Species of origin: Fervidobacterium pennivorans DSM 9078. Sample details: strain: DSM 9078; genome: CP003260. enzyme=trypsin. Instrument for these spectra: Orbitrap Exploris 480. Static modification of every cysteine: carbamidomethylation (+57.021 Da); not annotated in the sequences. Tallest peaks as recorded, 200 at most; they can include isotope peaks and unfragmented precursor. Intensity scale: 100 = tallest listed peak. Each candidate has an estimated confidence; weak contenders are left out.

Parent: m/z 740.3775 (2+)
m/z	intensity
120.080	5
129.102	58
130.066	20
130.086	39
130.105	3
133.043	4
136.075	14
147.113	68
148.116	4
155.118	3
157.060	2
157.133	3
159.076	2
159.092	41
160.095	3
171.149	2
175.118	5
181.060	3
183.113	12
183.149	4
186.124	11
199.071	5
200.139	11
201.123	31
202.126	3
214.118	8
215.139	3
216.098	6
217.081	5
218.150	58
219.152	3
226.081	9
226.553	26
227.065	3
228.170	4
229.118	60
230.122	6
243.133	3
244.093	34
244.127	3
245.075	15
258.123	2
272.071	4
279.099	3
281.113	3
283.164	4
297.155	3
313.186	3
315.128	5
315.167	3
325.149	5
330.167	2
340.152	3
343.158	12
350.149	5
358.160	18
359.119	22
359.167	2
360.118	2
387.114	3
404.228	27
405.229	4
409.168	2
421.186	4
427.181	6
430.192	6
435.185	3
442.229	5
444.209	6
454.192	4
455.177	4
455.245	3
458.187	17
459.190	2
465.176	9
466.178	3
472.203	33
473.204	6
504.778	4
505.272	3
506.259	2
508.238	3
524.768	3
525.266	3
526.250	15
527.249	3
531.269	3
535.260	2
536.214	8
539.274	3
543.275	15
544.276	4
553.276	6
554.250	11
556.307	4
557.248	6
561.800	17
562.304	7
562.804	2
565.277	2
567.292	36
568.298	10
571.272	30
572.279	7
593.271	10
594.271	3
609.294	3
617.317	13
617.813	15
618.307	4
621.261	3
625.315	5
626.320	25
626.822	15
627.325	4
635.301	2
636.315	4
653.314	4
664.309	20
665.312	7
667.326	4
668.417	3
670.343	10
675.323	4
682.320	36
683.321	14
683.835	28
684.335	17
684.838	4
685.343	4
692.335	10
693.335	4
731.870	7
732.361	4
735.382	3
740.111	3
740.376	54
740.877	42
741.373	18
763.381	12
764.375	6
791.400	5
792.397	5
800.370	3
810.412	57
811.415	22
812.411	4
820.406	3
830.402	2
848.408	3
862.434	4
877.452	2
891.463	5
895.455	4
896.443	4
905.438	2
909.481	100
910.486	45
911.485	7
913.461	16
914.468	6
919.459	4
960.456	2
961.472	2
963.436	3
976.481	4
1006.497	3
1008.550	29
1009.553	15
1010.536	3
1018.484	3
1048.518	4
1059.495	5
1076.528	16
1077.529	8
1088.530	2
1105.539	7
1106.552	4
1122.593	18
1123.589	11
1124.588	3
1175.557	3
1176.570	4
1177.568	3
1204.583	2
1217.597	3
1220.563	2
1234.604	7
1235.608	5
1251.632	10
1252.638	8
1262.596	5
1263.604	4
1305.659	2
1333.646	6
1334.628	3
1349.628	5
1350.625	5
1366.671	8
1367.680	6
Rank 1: LDENVVKDYWAK (confidence 0.99)
Mods: none; Calculated mass: 1478.7405 Da; Precursor mass error: -0.1 ppm; Explained intensity: 81%; Backbone bonds with an ion: 11 of 11; Protein match: ABC-type dipeptide transport system, periplasmic component (Ferpe_1837, H9UEE5); Protein positions: 517-528; Organism: Fervidobacterium pennivorans; Measured neutral mass: 1478.740 Da
Annotation: 129.102 [y(1)-H2O] | 130.086 [y(1)-NH3] | 130.105 [y(1)-H2O iso1] | 136.075 [imm Y] | 147.113 [y(1)] | 148.116 [y(1) iso1] | 159.092 [imm W] | 160.095 [imm W iso1] | 186.124 [int NV-CO] | 200.139 [y(2)-H2O] | 201.123 [a(2)] | 202.126 [a(2) iso1] | 214.118 [int NV] | 216.098 [int EN-CO] | 217.081 [int DE-CO] | 218.150 [y(2)] | 219.152 [y(2) iso1] | 226.081 [int EN-H2O] | 227.065 [int DE-H2O] | 228.170 [int VK] | 229.118 [b(2)] | 230.122 [b(2) iso1] | 244.093 [int EN] | 244.127 [int KD] | 245.075 [int DE] | 258.123 [int WA] | 279.099 [int DY] | 313.186 [int NVV] | 330.167 [a(3)] | 340.152 [b(3)-H2O] | 350.149 [int YW] | 358.160 [b(3)] | 359.119 [int DEN] | 359.167 [b(3) iso1] | 360.118 [int DEN iso1] | 404.228 [y(3)] | 405.229 [y(3) iso1] | 421.186 [int YWA] | 442.229 [int ENVV] | 444.209 [a(4)] | 454.192 [b(4)-H2O] | 455.177 [b(4)-NH3] | 455.245 [y(7)++] | 458.187 [int DENV] | 459.190 [int DENV iso1] | 465.176 [int DYW] | 466.178 [int DYW iso1] | 472.203 [b(4)] | 473.204 [b(4) iso1] | 504.778 [y(8)++] | 506.259 [int VKDY] | 536.214 [int DYWA] | 543.275 [a(5)] | 544.276 [a(5) iso1] | 554.250 [b(5)-NH3] | 561.800 [y(9)++] | 562.304 [y(9)++ iso1] | 562.804 [y(9)++ iso2] | 567.292 [y(4)] | 568.298 [y(4) iso1] | 571.272 [b(5)] | 572.279 [b(5) iso1] | 593.271 [int KDYW] | 594.271 [int KDYW iso1] | 617.317 [y(10)-H2O++] | 617.813 [y(10)-NH3++] | 626.320 [y(10)++] | 626.822 [y(10)++ iso1] | 627.325 [y(10)++ iso2] | 653.314 [b(6)-NH3] | 664.309 [y(5)-H2O] | 665.312 [y(5)-H2O iso1] | 667.326 [b(11)++] | 670.343 [b(6)] | 675.323 [y(11)-NH3++] | 682.320 [y(5)] | 683.321 [y(5) iso1] | 683.835 [y(11)++] | 684.335 [y(11)++ iso1] | 684.838 [y(11)++ iso2] | 685.343 [y(11)++ iso3] | 731.870 [parent-NH3++] | 740.376 [parent++] | 740.877 [parent++ iso1] | 741.373 [parent++ iso2] | 792.397 [y(6)-H2O] | 810.412 [y(6)] | 811.415 [y(6) iso1] | 812.411 [y(6) iso2] | 895.455 [b(8)-H2O] | 896.443 [b(8)-NH3] | 909.481 [y(7)] | 910.486 [y(7) iso1] | 911.485 [y(7) iso2] | 913.461 [b(8)] | 914.468 [b(8) iso1] | 1008.550 [y(8)] | 1009.553 [y(8) iso1] | 1059.495 [b(9)-NH3] | 1076.528 [b(9)] | 1077.529 [b(9) iso1] | 1122.593 [y(9)] | 1123.589 [y(9) iso1] | 1124.588 [y(9) iso2] | 1234.604 [y(10)-NH3] | 1235.608 [y(10)-NH3 iso1] | 1251.632 [y(10)] | 1252.638 [y(10) iso1] | 1262.596 [b(10)] | 1263.604 [b(10) iso1] | 1333.646 [b(11)] | 1349.628 [y(11)-NH3] | 1350.625 [y(11)-NH3 iso1] | 1366.671 [y(11)] | 1367.680 [y(11) iso1]